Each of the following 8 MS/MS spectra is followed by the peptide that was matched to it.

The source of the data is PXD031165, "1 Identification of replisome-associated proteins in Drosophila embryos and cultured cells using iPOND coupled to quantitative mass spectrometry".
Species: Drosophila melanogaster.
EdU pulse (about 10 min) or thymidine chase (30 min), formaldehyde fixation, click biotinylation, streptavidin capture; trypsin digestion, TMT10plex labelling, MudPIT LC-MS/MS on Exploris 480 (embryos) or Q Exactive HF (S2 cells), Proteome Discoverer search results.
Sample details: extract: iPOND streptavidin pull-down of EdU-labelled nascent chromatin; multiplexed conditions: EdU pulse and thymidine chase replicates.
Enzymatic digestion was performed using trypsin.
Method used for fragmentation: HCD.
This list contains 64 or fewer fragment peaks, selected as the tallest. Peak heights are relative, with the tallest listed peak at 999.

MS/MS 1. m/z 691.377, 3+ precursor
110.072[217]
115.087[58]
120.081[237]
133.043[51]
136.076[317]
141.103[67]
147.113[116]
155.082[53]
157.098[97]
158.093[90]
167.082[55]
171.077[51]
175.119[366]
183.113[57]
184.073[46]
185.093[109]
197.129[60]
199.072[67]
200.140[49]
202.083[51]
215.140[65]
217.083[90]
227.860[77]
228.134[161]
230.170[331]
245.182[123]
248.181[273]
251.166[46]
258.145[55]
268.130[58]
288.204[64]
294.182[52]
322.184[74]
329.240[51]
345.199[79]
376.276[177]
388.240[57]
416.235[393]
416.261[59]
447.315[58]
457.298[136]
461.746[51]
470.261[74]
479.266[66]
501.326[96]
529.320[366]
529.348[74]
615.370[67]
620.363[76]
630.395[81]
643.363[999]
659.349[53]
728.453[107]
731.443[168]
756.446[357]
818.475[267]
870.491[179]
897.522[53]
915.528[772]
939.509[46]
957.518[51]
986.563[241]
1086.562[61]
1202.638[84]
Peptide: (tmt)-DAINLNSEAPSTTLQIR [99%]
Modifications: a TMT 6/10/11-plex tag on the N-terminus; Calculated monoisotopic mass: 2071.1112 Da; Intensity explained: 70%; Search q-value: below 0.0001; From protein: GH01724p (p47, Q7K3Z3); Residues: 322-338
Assigned peaks:
157.098 → int. PS-CO
158.093 → y1-NH3
167.082 → int. PS-H2O
175.119 → y1
184.073 → int. NS-H2O
185.093 → int. PS
197.129 → int. TL-H2O
199.072 → int. SE-H2O
200.140 → int. IN-CO
202.083 → int. NS
215.140 → int. TL
217.083 → int. SE
228.134 → int. IN
230.170 → tag ion
288.204 → y2
345.199 → b1
388.240 → a2
416.235 → b2
416.261 → y3
501.326 → a3
529.320 → b3
529.348 → y4
615.370 → a4
630.395 → y5
643.363 → b4
728.453 → a5
731.443 → y6
756.446 → b5
818.475 → y7
870.491 → b6
897.522 → y8-H2O
915.528 → y8
939.509 → b7-H2O
957.518 → b7
986.563 → y9
1086.562 → b8
1202.638 → y11

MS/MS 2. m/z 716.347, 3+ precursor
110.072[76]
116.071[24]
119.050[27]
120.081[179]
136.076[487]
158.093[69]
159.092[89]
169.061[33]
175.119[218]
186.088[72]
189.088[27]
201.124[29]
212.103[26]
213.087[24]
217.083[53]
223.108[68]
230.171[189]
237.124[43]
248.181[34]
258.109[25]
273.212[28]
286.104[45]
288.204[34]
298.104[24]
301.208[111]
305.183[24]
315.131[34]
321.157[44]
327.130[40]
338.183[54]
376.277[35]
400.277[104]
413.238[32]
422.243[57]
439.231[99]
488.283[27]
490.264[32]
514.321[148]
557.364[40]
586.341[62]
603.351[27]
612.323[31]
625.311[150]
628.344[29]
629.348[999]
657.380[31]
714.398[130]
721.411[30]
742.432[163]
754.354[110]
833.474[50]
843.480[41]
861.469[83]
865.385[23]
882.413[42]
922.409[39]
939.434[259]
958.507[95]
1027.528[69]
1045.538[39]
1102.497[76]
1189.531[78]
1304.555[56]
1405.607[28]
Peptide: (tmt)-AVNDLTDSYGQEWTYR [99%]
Modifications: a TMT 6/10/11-plex tag on the N-terminus; Calculated monoisotopic mass: 2146.0170 Da; Intensity explained: 75%; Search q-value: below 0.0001
Assigned peaks:
136.076 → immonium Y
158.093 → y1-NH3
159.092 → immonium W
175.119 → y1
186.088 → int. GQ
189.088 → int. TD-CO
217.083 → int. TD
230.171 → tag ion
258.109 → int. QE
273.212 → a1
301.208 → b1
315.131 → int. GQE
321.157 → y2-NH3
338.183 → y2
400.277 → b2
439.231 → y3
514.321 → b3
612.323 → b4-NH3
625.311 → y4
629.348 → b4
742.432 → b5
754.354 → y5
843.480 → b6
865.385 → y6-NH3
882.413 → y6
922.409 → y7-NH3
939.434 → y7
958.507 → b7
1027.528 → b8-H2O
1045.538 → b8
1102.497 → y8
1189.531 → y9
1304.555 → y10
1405.607 → y11

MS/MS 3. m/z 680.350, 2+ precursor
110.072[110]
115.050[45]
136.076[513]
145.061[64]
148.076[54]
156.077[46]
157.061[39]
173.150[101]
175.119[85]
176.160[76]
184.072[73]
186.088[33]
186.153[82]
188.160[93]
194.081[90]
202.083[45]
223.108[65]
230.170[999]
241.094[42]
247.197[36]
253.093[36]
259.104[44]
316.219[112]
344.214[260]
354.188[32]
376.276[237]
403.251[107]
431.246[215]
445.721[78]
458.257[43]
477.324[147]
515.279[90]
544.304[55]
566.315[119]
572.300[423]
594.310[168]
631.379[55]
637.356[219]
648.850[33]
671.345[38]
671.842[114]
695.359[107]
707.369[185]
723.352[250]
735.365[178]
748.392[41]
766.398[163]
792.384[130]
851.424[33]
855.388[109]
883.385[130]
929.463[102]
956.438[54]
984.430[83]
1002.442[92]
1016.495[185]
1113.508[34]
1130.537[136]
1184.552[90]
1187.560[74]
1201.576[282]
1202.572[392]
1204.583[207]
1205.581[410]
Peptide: (tmt)-NSYEC(cam)TK(tmt) [99%]
Modifications: a TMT 6/10/11-plex tag on the N-terminus, carbamidomethylation on C5 and a TMT 6/10/11-plex tag on K7; Calculated monoisotopic mass: 1358.6906 Da; Intensity explained: 51%; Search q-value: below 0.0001
Assigned peaks:
136.076 → immonium Y
230.170 → tag ion
316.219 → a1
344.214 → b1
376.276 → y1
403.251 → a2
431.246 → b2
477.324 → y2
566.315 → a3
594.310 → b3
637.356 → y3
671.345 → precursor-H2O²⁺
671.842 → precursor-NH3²⁺
695.359 → a4
723.352 → b4
748.392 → y4-H2O
766.398 → y4
855.388 → a5
883.385 → b5
929.463 → y5
956.438 → a6
984.430 → b6
1016.495 → y6

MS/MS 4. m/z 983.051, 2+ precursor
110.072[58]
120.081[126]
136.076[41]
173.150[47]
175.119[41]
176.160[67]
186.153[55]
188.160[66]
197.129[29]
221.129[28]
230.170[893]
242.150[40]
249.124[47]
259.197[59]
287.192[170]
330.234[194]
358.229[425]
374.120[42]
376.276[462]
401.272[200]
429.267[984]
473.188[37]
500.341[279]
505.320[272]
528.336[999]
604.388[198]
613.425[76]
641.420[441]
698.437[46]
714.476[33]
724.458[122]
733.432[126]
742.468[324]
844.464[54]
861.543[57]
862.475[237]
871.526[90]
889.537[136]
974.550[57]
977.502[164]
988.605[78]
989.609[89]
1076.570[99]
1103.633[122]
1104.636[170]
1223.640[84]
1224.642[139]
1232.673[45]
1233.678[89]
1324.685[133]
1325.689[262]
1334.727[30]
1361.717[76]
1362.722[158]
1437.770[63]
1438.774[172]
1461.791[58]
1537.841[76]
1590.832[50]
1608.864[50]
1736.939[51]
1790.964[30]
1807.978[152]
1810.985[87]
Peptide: (tmt)-GAAVITFVDEEVEK(tmt) [99%]
Modifications: a TMT 6/10/11-plex tag on the N-terminus and a TMT 6/10/11-plex tag on K14; Calculated monoisotopic mass: 1964.0872 Da; Intensity explained: 80%; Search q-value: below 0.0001; From protein: GM14617p (Mccc1, Q9V9T5); Residues: 685-698
Assigned peaks:
120.081 → immonium F
221.129 → int. TF-CO
230.170 → tag ion
242.150 → int. AAV
249.124 → int. TF
259.197 → a1
287.192 → b1
330.234 → a2
358.229 → b2
374.120 → int. DEE
376.276 → y1
401.272 → a3
429.267 → b3
473.188 → int. VDEE
500.341 → a4
505.320 → y2
528.336 → b4
604.388 → y3
613.425 → a5
641.420 → b5
714.476 → a6
724.458 → b6-H2O
733.432 → y4
742.468 → b6
844.464 → y5-H2O
861.543 → a7
862.475 → y5
871.526 → b7-H2O
889.537 → b7
977.502 → y6
988.605 → b8
989.609 → b8 M+1
1076.570 → y7
1103.633 → b9
1223.640 → y8
1232.673 → b10
1324.685 → y9
1361.717 → b11
1437.770 → y10

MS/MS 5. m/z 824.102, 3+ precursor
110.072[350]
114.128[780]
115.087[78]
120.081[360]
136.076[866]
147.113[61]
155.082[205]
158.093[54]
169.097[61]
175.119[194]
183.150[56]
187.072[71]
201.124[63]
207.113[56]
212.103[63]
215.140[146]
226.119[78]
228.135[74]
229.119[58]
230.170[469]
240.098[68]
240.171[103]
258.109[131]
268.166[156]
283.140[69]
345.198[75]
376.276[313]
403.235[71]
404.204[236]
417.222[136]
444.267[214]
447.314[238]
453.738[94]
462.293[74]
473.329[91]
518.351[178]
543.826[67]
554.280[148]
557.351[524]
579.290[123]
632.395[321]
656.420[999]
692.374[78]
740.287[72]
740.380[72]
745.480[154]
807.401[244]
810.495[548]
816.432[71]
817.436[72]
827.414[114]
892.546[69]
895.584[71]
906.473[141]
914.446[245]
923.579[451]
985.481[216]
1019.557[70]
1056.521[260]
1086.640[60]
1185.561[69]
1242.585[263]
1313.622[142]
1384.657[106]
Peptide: (tmt)-DVIVPGLYAAGEAASSSVHGANR [99%]
Modifications: a TMT 6/10/11-plex tag on the N-terminus; Calculated monoisotopic mass: 2469.2815 Da; Intensity explained: 60%; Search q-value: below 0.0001; From protein: Succinate dehydrogenase [ubiquinone] flavoprotein subunit, mitochondrial (SdhA, Q94523); Residues: 427-449
Assigned peaks:
110.072 → immonium H
136.076 → immonium Y
155.082 → int. PG
158.093 → y1-NH3
175.119 → y1
187.072 → int. GE
230.170 → tag ion
240.098 → int. AGE-H2O
258.109 → int. AGE
268.166 → int. PGL
345.198 → b1
417.222 → y4
444.267 → b2
554.280 → y5
557.351 → b3
656.420 → b4
740.380 → y7
810.495 → b6
827.414 → y8
895.584 → a7
914.446 → y9
923.579 → b7
985.481 → y10
1056.521 → y11
1086.640 → b8
1185.561 → y12
1242.585 → y13
1313.622 → y14
1384.657 → y15

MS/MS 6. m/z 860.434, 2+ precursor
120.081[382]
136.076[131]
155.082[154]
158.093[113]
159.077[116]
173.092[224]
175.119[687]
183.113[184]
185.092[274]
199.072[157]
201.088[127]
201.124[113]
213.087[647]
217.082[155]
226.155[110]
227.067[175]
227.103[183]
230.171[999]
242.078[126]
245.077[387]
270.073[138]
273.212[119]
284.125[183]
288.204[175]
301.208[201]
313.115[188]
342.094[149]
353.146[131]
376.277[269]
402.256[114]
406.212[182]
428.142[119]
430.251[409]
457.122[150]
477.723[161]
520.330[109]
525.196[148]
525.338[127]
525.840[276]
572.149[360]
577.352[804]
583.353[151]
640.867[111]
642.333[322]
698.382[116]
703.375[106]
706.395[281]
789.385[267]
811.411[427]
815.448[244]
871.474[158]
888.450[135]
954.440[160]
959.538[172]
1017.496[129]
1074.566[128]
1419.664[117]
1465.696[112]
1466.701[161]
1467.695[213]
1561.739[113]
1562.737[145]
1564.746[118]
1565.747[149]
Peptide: (tmt)-ATEEEVEQASELR [99%]
Modifications: a TMT 6/10/11-plex tag on the N-terminus; Calculated monoisotopic mass: 1718.8526 Da; Intensity explained: 25%; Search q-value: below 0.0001; From protein: Hsc70-interacting protein 2 (HIP-R, Q86DS1); Residues: 118-130
Assigned peaks:
158.093 → y1-NH3
175.119 → y1
230.171 → tag ion
273.212 → a1
288.204 → y2
301.208 → b1
402.256 → b2
642.333 → b4-H2O
703.375 → y6
789.385 → b5
888.450 → b6
1017.496 → b7
1419.664 → y12

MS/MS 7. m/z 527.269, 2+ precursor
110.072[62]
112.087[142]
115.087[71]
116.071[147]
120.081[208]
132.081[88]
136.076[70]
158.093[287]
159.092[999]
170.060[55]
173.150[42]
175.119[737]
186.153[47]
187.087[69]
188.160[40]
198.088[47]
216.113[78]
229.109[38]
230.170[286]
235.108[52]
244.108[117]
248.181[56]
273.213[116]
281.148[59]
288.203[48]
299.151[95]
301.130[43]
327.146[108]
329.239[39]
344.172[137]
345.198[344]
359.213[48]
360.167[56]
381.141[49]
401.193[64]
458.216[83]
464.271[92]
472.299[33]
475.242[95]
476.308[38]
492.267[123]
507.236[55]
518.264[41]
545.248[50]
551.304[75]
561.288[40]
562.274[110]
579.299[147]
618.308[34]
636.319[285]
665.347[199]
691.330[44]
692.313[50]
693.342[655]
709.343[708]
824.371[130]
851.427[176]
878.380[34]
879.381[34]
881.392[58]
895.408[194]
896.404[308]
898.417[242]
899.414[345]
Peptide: (tmt)-DFSGGWR [99%]
Modifications: a TMT 6/10/11-plex tag on the N-terminus; Calculated monoisotopic mass: 1052.5242 Da; Intensity explained: 67%; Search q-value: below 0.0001; From protein: ATP-binding cassette sub-family F member 2 (Dmel\CG9281, Q9VXR5); Residues: 218-224
Assigned peaks:
112.087 → immonium R-NH3
120.081 → immonium F
158.093 → y1-NH3
159.092 → immonium W
175.119 → y1
216.113 → int. GW-CO
230.170 → tag ion
235.108 → int. FS
244.108 → int. GW
301.130 → int. GGW
344.172 → y2-NH3
345.198 → b1
401.193 → y3-NH3
458.216 → y4-NH3
464.271 → a2
475.242 → y4
492.267 → b2
518.264 → precursor-H2O²⁺
545.248 → y5-NH3
551.304 → a3
561.288 → b3-H2O
562.274 → y5
579.299 → b3
618.308 → b4-H2O
636.319 → b4
665.347 → a5
691.330 → y6-H2O
692.313 → y6-NH3
693.342 → b5
709.343 → y6

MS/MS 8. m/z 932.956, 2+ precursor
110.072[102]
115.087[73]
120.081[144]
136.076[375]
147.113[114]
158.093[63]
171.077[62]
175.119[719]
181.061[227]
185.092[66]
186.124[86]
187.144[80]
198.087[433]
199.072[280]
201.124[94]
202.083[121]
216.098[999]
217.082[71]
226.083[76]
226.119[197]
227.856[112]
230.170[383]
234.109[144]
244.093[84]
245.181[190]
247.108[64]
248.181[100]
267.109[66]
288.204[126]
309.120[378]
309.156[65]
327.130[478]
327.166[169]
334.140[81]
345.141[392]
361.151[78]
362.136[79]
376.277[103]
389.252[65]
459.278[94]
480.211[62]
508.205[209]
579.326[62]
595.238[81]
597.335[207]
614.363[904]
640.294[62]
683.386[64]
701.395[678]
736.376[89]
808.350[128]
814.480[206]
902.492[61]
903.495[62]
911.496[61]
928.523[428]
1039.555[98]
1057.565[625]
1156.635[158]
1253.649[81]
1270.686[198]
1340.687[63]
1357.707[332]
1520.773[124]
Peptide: (ac)-SSQYSNVENLSPQTIR [99%]
Modifications: acetylation on the N-terminus; Calculated monoisotopic mass: 1863.8963 Da; Intensity explained: 76%; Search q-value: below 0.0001; From protein: Ubiquitin-conjugating enzyme E2 S (CG8188, Q9VX25); Residues: 2-17
Assigned peaks:
136.076 → immonium Y
158.093 → y1-NH3
175.119 → y1
185.092 → int. SP
198.087 → int. SQ-H2O
199.072 → b2-H2O
201.124 → int. LS
202.083 → int. SN
216.098 → int. SQ
217.082 → b2
226.083 → int. EN-H2O
226.119 → int. PQ
244.093 → int. EN
288.204 → y2
309.156 → int. PQT-H2O
327.130 → b3-H2O
327.166 → int. PQT
345.141 → b3
389.252 → y3
480.211 → a4
508.205 → b4
595.238 → b5
597.335 → y5-NH3
614.363 → y5
683.386 → y6-H2O
701.395 → y6
808.350 → b7
814.480 → y7
911.496 → y8-NH3
928.523 → y8
1039.555 → y9-H2O
1057.565 → y9
1156.635 → y10
1253.649 → y11-NH3
1270.686 → y11
1340.687 → y12-NH3
1357.707 → y12
1520.773 → y13